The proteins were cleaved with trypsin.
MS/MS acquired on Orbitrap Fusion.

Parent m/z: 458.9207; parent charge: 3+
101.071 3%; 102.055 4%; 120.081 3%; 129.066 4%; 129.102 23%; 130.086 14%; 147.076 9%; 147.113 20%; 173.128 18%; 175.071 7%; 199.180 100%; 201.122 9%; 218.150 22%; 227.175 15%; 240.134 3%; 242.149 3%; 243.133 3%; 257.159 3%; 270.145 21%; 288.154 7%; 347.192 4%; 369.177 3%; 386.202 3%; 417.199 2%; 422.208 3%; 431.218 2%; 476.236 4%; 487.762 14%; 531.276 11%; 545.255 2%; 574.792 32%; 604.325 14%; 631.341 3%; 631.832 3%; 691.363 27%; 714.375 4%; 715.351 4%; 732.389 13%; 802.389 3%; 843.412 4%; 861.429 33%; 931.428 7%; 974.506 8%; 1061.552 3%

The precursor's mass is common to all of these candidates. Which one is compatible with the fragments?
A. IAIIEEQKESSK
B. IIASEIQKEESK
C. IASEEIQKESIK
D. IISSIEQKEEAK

IISSIEQKEEAK, choice D.

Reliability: almost certain, 99%
Marked peaks: immonium Q 101.071 | immonium E 102.055 | y1-H2O 129.102 | y1-NH3 130.086 | internal SS-CO 147.076 | y1 147.113 | internal SS 175.071 | a2 199.180 | y2-NH3 201.122 | y2 218.150 | b2 227.175 | internal IE 243.133 | internal QK 257.159 | internal ISS-H2O 270.145 | internal ISS 288.154 | y3 347.192 | internal EQK 386.202 | internal SSIE 417.199 | y7-H2O^2+ 422.208 | y7^2+ 431.218 | y4 476.236 | y8^2+ 487.762 | y9^2+ 531.276 | y10^2+ 574.792 | y5 604.325 | y11^2+ 631.341 | y6-H2O 714.375 | y6-NH3 715.351 | y6 732.389 | y7-H2O 843.412 | y7 861.429 | y8 974.506 | y9 1061.552